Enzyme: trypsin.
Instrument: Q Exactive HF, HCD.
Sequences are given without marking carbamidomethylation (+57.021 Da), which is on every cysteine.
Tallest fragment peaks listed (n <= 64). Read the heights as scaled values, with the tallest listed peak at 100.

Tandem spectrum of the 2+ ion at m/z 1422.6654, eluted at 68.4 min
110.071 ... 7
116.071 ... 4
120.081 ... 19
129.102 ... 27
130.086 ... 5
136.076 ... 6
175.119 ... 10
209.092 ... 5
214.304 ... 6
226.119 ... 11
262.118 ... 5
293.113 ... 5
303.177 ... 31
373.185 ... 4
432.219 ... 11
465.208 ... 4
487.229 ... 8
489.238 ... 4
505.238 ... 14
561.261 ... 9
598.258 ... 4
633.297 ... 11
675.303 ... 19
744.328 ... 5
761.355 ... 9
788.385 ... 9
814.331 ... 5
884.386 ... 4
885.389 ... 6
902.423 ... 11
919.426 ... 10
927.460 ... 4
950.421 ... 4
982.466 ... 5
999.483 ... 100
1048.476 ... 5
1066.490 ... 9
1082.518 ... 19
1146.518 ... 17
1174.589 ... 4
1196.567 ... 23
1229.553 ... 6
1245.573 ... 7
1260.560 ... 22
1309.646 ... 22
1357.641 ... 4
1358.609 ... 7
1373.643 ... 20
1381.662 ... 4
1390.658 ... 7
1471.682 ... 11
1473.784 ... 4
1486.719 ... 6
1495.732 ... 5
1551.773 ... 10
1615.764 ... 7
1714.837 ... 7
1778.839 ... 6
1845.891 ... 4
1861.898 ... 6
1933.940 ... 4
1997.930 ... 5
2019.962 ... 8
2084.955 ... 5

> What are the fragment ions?
175.119 y1
303.177 y2
432.219 y3
561.261 y4
675.303 y5
788.385 y6
902.423 y7
999.483 y8
1146.518 y9
1260.560 y10
1373.643 y11
1486.719 y12
1615.764 y13
1778.839 y14
262.118 b2
505.238 b4
633.297 b5
761.355 b6
919.426 b8
1066.490 b9
1229.553 b10
1358.609 b11
1471.682 b12
1082.518 y9-CH4SO
1196.567 y10-CH4SO
1309.646 y11-CH4SO
1551.773 y13-CH4SO
1714.837 y14-CH4SO
1861.898 y15-CH4SO
2019.962 y17-CH4SO
373.185 b3-NH3
487.229 b4-H2O
744.328 b6-NH3
1048.476 b9-H2O
1390.658 prec-CH4SO^2
293.113 int. YE
120.081 immonium F
136.076 immonium Y

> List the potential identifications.
FNKDQQSAFYEILNM[+15.9949]PNLNEEQR
Probability correct: 0.99

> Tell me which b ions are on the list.
b2, b4, b5, b6, b8, b9, b10, b11 and b12.